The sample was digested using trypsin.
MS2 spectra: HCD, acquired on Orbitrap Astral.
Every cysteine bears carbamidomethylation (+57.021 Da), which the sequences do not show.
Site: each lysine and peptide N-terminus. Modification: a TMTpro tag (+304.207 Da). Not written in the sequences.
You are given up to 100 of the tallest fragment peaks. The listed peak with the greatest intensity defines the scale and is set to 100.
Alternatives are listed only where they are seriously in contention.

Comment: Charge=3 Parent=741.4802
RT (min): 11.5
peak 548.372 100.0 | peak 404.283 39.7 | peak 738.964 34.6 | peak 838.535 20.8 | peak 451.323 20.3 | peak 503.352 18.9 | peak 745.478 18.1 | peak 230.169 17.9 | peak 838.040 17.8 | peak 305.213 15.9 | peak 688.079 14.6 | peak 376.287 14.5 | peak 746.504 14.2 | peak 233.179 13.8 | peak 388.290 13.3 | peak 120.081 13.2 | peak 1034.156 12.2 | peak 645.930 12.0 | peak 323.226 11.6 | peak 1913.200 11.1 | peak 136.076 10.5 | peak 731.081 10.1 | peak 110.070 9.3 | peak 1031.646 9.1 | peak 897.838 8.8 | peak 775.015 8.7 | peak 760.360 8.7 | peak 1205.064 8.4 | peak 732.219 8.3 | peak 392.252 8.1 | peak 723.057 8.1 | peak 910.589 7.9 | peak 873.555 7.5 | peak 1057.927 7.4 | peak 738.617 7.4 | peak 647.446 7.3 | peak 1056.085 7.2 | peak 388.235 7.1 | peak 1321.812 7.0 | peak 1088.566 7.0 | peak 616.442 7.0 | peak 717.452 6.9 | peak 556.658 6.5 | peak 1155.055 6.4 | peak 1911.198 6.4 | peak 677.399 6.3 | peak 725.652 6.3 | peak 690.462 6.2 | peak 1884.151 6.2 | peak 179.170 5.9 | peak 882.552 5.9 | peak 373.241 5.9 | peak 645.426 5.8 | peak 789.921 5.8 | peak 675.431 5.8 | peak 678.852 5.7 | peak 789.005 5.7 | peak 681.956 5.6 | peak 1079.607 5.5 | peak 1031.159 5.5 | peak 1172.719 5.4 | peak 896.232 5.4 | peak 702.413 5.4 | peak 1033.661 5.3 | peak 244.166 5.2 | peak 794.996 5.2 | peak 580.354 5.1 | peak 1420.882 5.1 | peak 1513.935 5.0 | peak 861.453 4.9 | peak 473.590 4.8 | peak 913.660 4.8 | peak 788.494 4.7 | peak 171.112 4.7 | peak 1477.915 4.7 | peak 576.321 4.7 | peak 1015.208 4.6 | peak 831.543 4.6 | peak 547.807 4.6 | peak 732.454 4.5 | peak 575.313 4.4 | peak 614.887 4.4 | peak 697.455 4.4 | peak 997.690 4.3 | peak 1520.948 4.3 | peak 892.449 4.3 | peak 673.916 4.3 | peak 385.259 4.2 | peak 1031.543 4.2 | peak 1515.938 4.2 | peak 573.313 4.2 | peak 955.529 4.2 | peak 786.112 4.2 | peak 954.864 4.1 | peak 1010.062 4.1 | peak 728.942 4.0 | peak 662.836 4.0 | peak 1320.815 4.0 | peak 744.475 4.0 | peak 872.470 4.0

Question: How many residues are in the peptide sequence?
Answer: 12 residues.

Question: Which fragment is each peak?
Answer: 451.323 = y1; 548.372 = y2; 647.446 = y3; 746.504 = y4; 404.283 = b1; 503.352 = b2; 616.442 = b3; 745.478 = b4; 645.930 = b6 2+; 738.964 = b8 2+; 788.494 = b9 2+; 838.040 = b10 2+; 794.996 = y9-H2O 2+; 376.287 = a1; 732.454 = internal LKAD; 305.213 = tag ion; 838.535 = b10 2+ isotope

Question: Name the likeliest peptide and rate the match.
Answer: VVLELKADVVPK (secure, 99%)